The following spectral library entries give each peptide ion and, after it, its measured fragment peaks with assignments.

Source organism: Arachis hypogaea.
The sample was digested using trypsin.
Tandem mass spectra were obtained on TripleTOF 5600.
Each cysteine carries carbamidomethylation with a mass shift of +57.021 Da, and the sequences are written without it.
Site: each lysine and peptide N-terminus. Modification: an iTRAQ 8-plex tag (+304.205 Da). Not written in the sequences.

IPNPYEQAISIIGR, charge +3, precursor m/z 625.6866
136.073; 0.285
138.030; 0.178
141.097; 0.182
143.108; 0.199
147.104; 0.232
159.089; 0.320
175.117; 0.254 = y1
187.085; 0.176
201.120; 0.232
201.176; 0.400
219.189; 0.307
233.123; 0.231
259.096; 0.231
304.162; 0.141
305.208; 0.431
312.169; 0.139
323.232; 0.111
345.223; 0.146 = y3
362.242; 0.214
384.163; 0.151
390.306; 0.178 = a1
404.272; 0.247
409.201; 0.194
418.271; 0.143
418.291; 1.000 = b1
419.308; 0.142
447.312; 0.128
451.315; 0.535
452.299; 0.198
458.303; 0.128 = y4
475.317; 0.409
491.217; 0.180
503.343; 0.142
508.336; 0.303
530.231; 0.154
532.337; 0.186
538.343; 0.321
545.328; 0.159
545.346; 0.178 = y5
548.365; 0.266
552.354; 0.175
565.356; 0.140
580.351; 0.123
590.388; 0.158
602.425; 0.158
606.352; 0.410
607.319; 0.141
610.324; 0.129
629.394; 0.411 = b3
646.414; 0.169
647.403; 0.140
658.436; 0.388 = y6
689.465; 0.158
694.417; 0.164
696.420; 0.124
704.453; 0.161
729.467; 0.249 = y7
818.405; 0.123
842.943; 0.146
857.534; 0.428 = y8
986.550; 0.124 = y9
986.590; 0.341
1024.421; 0.127
1495.809; 0.123
Confidence in the match: secure